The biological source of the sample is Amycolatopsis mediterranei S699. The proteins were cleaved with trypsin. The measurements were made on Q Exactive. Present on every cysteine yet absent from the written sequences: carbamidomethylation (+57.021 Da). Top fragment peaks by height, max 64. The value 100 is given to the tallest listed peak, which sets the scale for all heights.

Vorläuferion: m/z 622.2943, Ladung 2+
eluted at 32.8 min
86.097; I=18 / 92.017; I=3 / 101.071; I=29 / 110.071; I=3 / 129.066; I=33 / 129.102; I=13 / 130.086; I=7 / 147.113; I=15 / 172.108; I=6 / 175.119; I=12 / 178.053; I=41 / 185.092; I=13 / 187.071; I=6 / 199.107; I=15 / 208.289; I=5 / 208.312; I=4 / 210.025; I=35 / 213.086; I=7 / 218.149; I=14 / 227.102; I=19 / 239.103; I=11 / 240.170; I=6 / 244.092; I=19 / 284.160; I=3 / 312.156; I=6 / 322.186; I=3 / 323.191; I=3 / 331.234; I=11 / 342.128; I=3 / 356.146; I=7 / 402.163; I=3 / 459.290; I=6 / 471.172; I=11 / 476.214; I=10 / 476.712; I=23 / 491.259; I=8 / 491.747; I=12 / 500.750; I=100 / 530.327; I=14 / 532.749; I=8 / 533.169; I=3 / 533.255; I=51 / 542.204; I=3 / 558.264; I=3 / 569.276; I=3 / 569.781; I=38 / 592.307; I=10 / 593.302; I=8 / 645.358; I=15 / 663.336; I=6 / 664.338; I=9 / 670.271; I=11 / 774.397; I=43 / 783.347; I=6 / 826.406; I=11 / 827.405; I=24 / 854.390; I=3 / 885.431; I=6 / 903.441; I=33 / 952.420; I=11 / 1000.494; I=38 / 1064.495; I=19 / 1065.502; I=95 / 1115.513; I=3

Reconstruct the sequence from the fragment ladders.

The precursor has m/z 622.2943 and charge 2+, which gives a neutral mass of 1242.574 Da.

Reading from the C-terminal end, the y series starts at water plus a proton (19.018):
y1 147.113: +128.095 = K
y2 218.149: +71.036 = A
y3 331.234: +113.085 = L/I
y4 459.290: +128.056 = Q
y5 530.327: +71.037 = A
y6 645.358: +115.031 = D
y7 774.397: +129.039 = E
y8 903.441: +129.044 = E
y9 1000.494: +97.053 = P
y10 1115.513: +115.019 = D
Whole peptide (MH+) minus the last y ion: 128.07 = possibly Q, or A + G

b ladder, starting at 1.007 for a proton, read from the N-terminus:
b? 129.066: +128.059 = possibly Q, or A + G
b? 244.092: +115.026 = D

Combined: (128.059 Da)DPEEDAQLAK. These steps give only the mass of each gap. Any L could be I.

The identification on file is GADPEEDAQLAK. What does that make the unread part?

Gap 128.059 -> GA (128.059)
Its calculated mass is 1242.573 Da, and the precursor gives 1242.574.

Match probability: 0.99
Peaks accounted for:
500.750: y9^2
774.397: y7
1000.494: y9
129.066: b2
903.441: y8
101.071: a2
244.092: b3
227.102: internal-PE
86.097: immonium L/I
147.113: y1
199.107: internal-PE-CO
645.358: y6
218.149: y2
530.327: y5
129.102: y1-H2O
185.092: internal-DP-CO
491.747: y9-H2O^2
670.271: internal-PEEDAQ
471.172: internal-DPEE
331.234: y3
213.086: internal-DP
356.146: internal-PEE
130.086: y1-NH3
459.290: y4
885.431: y8-H2O
187.071: internal-AD
342.128: internal-DPE
1115.513: y10
558.264: y10^2